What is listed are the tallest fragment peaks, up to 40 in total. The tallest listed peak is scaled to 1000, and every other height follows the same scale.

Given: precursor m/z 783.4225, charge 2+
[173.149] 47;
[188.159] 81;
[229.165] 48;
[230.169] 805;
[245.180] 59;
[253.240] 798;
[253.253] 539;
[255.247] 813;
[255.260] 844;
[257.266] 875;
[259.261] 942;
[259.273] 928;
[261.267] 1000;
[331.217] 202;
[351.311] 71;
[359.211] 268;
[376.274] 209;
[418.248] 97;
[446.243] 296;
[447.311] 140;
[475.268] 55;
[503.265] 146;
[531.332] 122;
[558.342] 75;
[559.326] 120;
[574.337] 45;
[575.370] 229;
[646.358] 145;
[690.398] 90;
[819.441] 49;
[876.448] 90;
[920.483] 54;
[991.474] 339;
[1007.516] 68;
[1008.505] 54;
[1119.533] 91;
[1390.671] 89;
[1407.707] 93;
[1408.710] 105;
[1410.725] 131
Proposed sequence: (tmt)-ESLSTEDQAK(tmt)
Confidence in the match: confident
Modified residues: a TMT 6/10/11-plex tag on the N-terminus and a TMT 6/10/11-plex tag on K10
Formula: C60[13C]8H114N14[15N]2O25
Monoisotopic mass: 1564.8350 Da
From protein: methylcrotonoyl-CoA carboxylase (MGAL_10B022238, A0A8B6E8N3)
Residues: 505-514
Neutral mass: 1564.830 Da
Order not shown by the fragments: none
Marked peaks:
230.169 cleaved tag
331.217 a1
359.211 b1
376.274 y1
418.248 a2
446.243 b2
447.311 y2
531.332 a3
558.342 y3-NH3
559.326 b3
575.370 y3
646.358 b4
690.398 y4
819.441 y5
876.448 b6
920.483 y6
991.474 b7
1007.516 y7
1119.533 b8

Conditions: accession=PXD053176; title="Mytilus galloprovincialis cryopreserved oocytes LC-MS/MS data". Taxonomy: Mytilus galloprovincialis. Recorded for this sample: material: oocytes; multiplexed conditions: seawater control, DMSO 1.5 M, ethylene glycol 1.5 M, each cryoprotectant with flash freezing or monitored slow freezing; fraction: 1. The proteins had been digested by trypsin. Measured on LTQ Orbitrap Elite.